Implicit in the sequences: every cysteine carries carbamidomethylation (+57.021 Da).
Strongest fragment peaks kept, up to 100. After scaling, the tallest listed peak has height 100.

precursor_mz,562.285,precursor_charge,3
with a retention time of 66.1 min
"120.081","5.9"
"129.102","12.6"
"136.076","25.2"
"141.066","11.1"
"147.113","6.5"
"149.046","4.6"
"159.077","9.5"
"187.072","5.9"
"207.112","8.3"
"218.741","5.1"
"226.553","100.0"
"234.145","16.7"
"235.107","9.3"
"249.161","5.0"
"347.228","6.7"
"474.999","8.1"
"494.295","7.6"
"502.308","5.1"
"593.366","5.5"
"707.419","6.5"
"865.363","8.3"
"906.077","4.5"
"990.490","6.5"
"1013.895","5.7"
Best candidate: ADEEKEYLNVFISK
Confidence: high
Other candidates: none close
PTMs: none
Molecular formula: C76H117N17O26
Intensity explained: 40%
Cleavages seen: 8 of 13
Organism: Fervidobacterium gondwanense
Measured neutral mass: 1683.833 Da
Peak identities:
* 120.081 = imm(F)
* 129.102 = y1-H2O
* 136.076 = imm(Y)
* 147.113 = y1
* 159.077 = a2
* 187.072 = b2
* 234.145 = y2
* 347.228 = y3
* 494.295 = y4
* 593.366 = y5
* 707.419 = y6
* 865.363 = b7

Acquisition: In terms of species, the sample is from Fervidobacterium gondwanense DSM 13020. Proteins extracted by bead-beating, short SDS-PAGE migration, single band excised, cysteine alkylation, trypsin digestion; peptides analysed on Orbitrap Exploris 480 in data-dependent mode; spectral counting quantification. Conditions of this sample: strain: DSM 13020; genome: CP126501. Enzyme used for proteolysis: trypsin. Acquired on Orbitrap Exploris 480.